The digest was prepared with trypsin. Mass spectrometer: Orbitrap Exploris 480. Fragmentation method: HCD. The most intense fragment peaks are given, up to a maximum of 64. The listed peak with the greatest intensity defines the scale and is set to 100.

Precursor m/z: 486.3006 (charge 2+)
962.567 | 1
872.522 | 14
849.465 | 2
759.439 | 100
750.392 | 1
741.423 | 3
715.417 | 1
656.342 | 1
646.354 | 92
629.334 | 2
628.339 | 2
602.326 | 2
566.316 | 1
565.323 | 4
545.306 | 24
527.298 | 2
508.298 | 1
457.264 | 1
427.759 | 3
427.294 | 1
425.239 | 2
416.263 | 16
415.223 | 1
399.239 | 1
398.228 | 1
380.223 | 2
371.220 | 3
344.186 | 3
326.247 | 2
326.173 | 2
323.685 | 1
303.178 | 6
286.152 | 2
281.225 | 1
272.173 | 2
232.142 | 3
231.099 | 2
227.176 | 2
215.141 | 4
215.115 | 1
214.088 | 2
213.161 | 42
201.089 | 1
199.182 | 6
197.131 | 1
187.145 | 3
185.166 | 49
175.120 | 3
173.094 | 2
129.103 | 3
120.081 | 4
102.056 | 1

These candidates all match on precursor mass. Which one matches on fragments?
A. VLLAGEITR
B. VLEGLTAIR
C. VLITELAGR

Candidate C, VLITELAGR. The number of matched b and y ions is 8 for A, 5 for B and 13 for C.

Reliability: very strong
Assigned peaks:
m/z 102.056: immonium E
m/z 175.120: y1
m/z 185.166: a2
m/z 187.145: IT-CO internal
m/z 197.131: IT-H2O internal
m/z 199.182: LI-CO internal
m/z 213.161: b2
m/z 215.115: y2-NH3
m/z 215.141: IT internal
m/z 227.176: LI internal
m/z 231.099: TE internal
m/z 232.142: y2
m/z 286.152: y3-NH3
m/z 303.178: y3
m/z 323.685: y6(2+)
m/z 326.173: ITE-H2O internal
m/z 326.247: b3
m/z 344.186: ITE internal
m/z 371.220: y7-H2O(2+)
m/z 380.223: y7(2+)
m/z 399.239: y4-NH3
m/z 415.223: TELA internal
m/z 416.263: y4
m/z 427.294: b4
m/z 427.759: y8-H2O(2+)
m/z 457.264: LITE internal
m/z 527.298: y5-H2O
m/z 545.306: y5
m/z 628.339: y6-H2O
m/z 629.334: y6-NH3
m/z 646.354: y6
m/z 741.423: y7-H2O
m/z 759.439: y7
m/z 872.522: y8